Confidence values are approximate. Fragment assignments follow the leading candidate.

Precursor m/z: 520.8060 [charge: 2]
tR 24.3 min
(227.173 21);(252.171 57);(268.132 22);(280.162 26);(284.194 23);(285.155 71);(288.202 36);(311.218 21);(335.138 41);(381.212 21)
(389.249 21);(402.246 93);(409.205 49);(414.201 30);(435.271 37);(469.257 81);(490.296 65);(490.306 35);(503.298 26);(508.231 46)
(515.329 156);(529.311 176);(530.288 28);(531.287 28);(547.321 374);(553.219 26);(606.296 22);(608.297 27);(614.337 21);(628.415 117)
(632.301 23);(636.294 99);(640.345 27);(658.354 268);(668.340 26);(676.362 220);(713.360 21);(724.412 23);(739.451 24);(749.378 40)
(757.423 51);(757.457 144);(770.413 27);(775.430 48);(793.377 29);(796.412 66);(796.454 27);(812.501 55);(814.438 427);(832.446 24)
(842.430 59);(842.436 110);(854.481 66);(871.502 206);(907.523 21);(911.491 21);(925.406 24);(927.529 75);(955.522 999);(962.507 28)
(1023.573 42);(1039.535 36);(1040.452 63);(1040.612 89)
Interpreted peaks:
m/z 288.202: y2 +LR
m/z 389.249: y3 +T
m/z 490.296: y4 +T
m/z 547.321: y5 +G
m/z 658.354: y6 +E(-18.01)
m/z 757.423: y7 +V
m/z 814.438: y8 +G
m/z 927.529: y9 +L
m/z 227.173: b2 +LL
m/z 284.194: b3 +G
m/z 529.311: y5-H2O
m/z 530.288: y5-NH3
m/z 640.345: y6-H2O
m/z 1040.612: precursor
m/z 381.212: int. LGVE(-18.01)
Rank 1: LLGVE(-18.01)GTTLR
Assignment confidence: probable
PTMs: dehydration on E5 | Formula: C46H81N13O14 | Theoretical neutral mass: 1039.6026 Da | Error: -4.9 ppm | Matched intensity: 32% | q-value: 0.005 | Protein: Unconventional myosin-Ic (Myo1c, Q9WTI7) | Protein positions: 341-350 | Observed mass: 1039.597 Da | Stretches of unproven order: L9-R10

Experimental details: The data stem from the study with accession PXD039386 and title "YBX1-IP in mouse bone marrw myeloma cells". The sample material stems from Mus musculus. Cell lysis, YBX1 immunoprecipitation, SDS-PAGE, in-gel reduction (DTT), alkylation (iodoacetamide) and trypsin digestion, peptide extraction with acetonitrile/formic acid; LC-MS/MS on Q Exactive HF. Experimental condition: material: bone marrow myeloma cells; treatment: immunoprecipitation with anti-YBX1 antibody; extract: YBX1 immunoprecipitate, in-gel trypsin digest. Digestion: trypsin. Instrument = Q Exactive HF; fragmentation = CID.